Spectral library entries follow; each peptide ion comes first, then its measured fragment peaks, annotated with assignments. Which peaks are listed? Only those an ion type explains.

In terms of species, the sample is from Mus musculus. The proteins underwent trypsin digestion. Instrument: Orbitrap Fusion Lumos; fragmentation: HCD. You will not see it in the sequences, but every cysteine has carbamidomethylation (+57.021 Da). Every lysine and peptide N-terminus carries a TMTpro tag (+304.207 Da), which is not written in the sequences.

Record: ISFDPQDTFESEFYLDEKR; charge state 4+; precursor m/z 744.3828
(101.071 0.02) [imm. Q]  (120.081 0.15) [imm. F]  (136.076 0.02) [imm. Y]  (175.119 0.03) [y1+]
(198.124 0.03) [int(PQ-CO)]  (217.082 0.04) [int(DT)]  (221.128 0.04) [int(TF-CO)]  (226.119 0.17) [int(PQ)]
(249.123 0.03) [int(TF)]  (277.118 0.03) [int(FE)]  (305.216 0.05) [cleaved tag]  (341.146 0.22) [int(DPQ)]
(350.135 0.02) [int(SFD)]  (368.735 0.06) [y3++]  (390.304 0.03) [a1+]  (418.299 0.16) [b1+]
(426.249 0.04) [y4++]  (487.320 0.05) [b2-H2O+]  (505.331 0.14) [b2+]  (564.323 0.04) [y6++]
(607.419 0.02) [y2+]  (624.405 0.03) [a3+]  (634.389 0.03) [b3-H2O+]  (637.858 0.07) [y7++]
(652.400 0.09) [b3+]  (702.378 0.04) [y8++]  (736.465 0.04) [y3+]  (736.699 0.03) [y15+++]
(767.426 1.00) [b4+]  (801.408 0.05) [y10-H2O++]  (810.416 0.29) [y10++]  (864.481 0.02) [b5+]
(883.950 0.22) [y11++]  (934.474 0.18) [y12++]  (964.570 0.03) [y5+]  (982.982 0.07) [y13-H2O++]
(991.986 0.25) [y13++]  (1047.503 0.06) [y14-NH3++]  (1056.017 0.05) [y14++]  (1107.567 0.03) [b7+]
(1127.636 0.04) [y6+]
Match confidence: firm

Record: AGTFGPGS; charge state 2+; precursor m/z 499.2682
(120.081 0.31) [imm. F]  (145.061 0.08) [y2-H2O+]  (155.082 0.49) [int(GP)]  (163.071 0.03) [y2+]
(212.103 0.15) [int(GPG)]  (242.114 0.30) [y3-H2O+]  (260.124 0.78) [y3+]  (299.135 0.20) [y4-H2O+]
(305.215 0.11) [cleaved tag]  (317.146 0.21) [y4+]  (348.257 0.08) [a1+]  (376.251 0.27) [b1+]
(433.273 0.22) [b2+]  (490.261 0.06) [parent-H2O++]  (506.326 0.19) [a3+]  (516.310 0.28) [b3-H2O+]
(534.321 0.85) [b3+]  (653.395 0.31) [a4+]  (663.379 0.14) [b4-H2O+]  (681.390 0.39) [b4+]
(710.418 0.05) [a5+]  (720.402 0.12) [b5-H2O+]  (738.412 1.00) [b5+]
Match confidence: firm